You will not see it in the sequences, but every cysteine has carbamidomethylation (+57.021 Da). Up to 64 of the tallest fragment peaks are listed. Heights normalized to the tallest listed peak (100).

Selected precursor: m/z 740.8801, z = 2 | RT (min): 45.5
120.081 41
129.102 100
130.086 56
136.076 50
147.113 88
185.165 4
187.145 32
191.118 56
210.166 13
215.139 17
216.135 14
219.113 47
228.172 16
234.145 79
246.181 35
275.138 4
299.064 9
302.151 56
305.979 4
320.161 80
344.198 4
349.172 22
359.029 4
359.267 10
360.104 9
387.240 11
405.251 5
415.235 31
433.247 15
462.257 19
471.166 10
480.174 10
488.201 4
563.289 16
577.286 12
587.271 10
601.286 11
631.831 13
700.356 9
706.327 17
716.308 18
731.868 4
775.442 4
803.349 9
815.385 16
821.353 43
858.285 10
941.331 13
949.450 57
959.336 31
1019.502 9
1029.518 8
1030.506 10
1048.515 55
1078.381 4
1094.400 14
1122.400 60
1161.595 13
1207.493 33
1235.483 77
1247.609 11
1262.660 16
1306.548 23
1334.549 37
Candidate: AFTIVKDEDIDSK (0.99)
PTMs: none | Elemental formula: C65H105N15O24 | Monoisotopic mass: 1479.7457 Da | Error: -0.0 ppm | Share of listed intensity explained: 66% | Bond coverage: 11 of 12 | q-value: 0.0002 | Observed mass: 1479.746 Da | Order taken from the database: A1-F2
Fragment ions:
- 120.081: immonium F
- 129.102: y1-H2O
- 130.086: y1-NH3
- 147.113: y1
- 187.145: TI-CO internal
- 191.118: a2
- 215.139: TI internal
- 216.135: y2-H2O
- 219.113: b2
- 228.172: VK internal
- 234.145: y2
- 302.151: b3-H2O
- 320.161: b3
- 349.172: y3
- 360.104: DED internal
- 405.251: a4
- 415.235: b4-H2O
- 433.247: b4
- 462.257: y4
- 488.201: KDED internal
- 577.286: y5
- 631.831: y11^2+
- 706.327: y6
- 731.868: prec-H2O^2+
- 775.442: b7
- 803.349: y7-H2O
- 821.353: y7
- 949.450: y8
- 1019.502: b9
- 1030.506: y9-H2O
- 1048.515: y9
- 1161.595: y10
- 1247.609: b11
- 1262.660: y11

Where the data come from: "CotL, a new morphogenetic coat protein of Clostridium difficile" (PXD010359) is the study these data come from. The specimen is from Clostridioides difficile 630. Sample conditions: strain: 630; material: spores; extract: total spore proteins, urea 8 M. Protease: trypsin. The fragmentation method was HCD, and the measurements were made on Q Exactive HF.